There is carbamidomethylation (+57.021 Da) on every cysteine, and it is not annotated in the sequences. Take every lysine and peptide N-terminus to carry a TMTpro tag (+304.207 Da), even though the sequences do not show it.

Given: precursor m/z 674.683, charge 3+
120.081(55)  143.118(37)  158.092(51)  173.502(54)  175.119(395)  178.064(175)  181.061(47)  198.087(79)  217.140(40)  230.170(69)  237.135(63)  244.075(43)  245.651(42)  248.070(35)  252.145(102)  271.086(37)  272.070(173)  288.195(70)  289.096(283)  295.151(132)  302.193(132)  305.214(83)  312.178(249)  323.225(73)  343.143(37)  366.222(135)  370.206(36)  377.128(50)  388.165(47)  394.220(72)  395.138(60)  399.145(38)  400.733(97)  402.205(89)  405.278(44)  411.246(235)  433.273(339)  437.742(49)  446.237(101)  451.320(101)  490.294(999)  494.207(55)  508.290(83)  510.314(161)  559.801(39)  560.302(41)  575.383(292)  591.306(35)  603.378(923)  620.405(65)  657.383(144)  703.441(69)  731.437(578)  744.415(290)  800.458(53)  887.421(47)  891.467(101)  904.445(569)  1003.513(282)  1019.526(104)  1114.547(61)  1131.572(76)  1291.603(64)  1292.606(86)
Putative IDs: {"QGLQCQVCSFVVHR": "high"}
Matched intensity: 77% | Backbone bonds with an ion: 13 of 13 | Protein: Protein kinase C gamma type (Prkcg, P63319) | Protein positions: 62-75 | Precursor neutral mass: 2021.027 Da | Residues the ladder does not order: none
Fragment matches: 175.119 = y1 | 312.178 = y2 | 411.246 = y3 | 510.314 = y4 | 657.383 = y5 | 744.415 = y6 | 904.445 = y7 | 1003.513 = y8 | 1131.572 = y9 | 1291.603 = y10 | 433.273 = b1 | 490.294 = b2 | 603.378 = b3 | 731.437 = b4 | 891.467 = b5 | 1019.526 = b6 | 158.092 = y1-NH3 | 295.151 = y2-NH3 | 394.220 = y3-NH3 | 887.421 = y7-NH3 | 1114.547 = y9-NH3 | 405.278 = a1 | 575.383 = a3 | 703.441 = a4 | 237.135 = int(VH) | 248.070 = int(CS) | 289.096 = int(QC) | 377.128 = int(CSF-H2O) | 388.165 = int(CQV) | 395.138 = int(CSF) | 494.207 = int(VCSF) | 120.081 = immonium F | 305.214 = intact tag | 1292.606 = y10 isotope

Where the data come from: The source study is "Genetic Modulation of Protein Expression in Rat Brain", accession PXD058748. Organism(s): Rattus norvegicus. Proteolysis: trypsin. MS2 spectra: HCD, acquired on Orbitrap Fusion.